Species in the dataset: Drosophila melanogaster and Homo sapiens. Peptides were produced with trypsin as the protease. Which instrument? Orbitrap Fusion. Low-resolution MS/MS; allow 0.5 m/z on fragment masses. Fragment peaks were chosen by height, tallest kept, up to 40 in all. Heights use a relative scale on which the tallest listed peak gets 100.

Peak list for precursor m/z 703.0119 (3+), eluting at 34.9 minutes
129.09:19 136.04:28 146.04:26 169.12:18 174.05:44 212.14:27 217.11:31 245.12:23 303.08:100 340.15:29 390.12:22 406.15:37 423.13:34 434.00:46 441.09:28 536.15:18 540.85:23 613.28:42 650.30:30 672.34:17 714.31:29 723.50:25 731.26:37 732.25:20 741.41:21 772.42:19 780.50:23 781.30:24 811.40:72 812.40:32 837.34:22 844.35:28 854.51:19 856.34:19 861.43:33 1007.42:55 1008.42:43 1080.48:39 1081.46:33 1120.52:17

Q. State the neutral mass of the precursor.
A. 2106.014 Da, where the mass equals 3 times (m/z − 1.00728).

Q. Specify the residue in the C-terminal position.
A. K, lysine.

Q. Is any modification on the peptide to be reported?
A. Yes. Modification entry: acetylation on the N-terminus.

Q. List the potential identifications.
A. [Acetyl]-MEMLPNQTIYINNLNEK
Chance of being right: 99%

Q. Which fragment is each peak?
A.
  303.08 b2
  1007.42 y8
  434.00 b3
  174.05 b1
  1008.42 y8 isotope
  731.26 y6
  406.15 a3
  423.13 y7^2+
  714.31 y6-17
  136.04 Y immonium
  844.35 y7
  146.04 a1
  723.50 y12-18^2+
  781.30 y13^2+
  837.34 y14^2+
  390.12 y3
  129.09 y1-18
  1120.52 y9

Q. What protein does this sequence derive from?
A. U1 small nuclear ribonucleoprotein A (snf, P43332, Drosophila melanogaster), residues 1 to 17.

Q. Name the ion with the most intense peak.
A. The signal at m/z 303.08 is annotated b2: the first 2 residues (ME), charge 1+.

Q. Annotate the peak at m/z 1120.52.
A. m/z 1120.52, ion y9, the last 9 residues (IYINNLNEK), charge 1+.

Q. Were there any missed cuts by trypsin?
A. None present.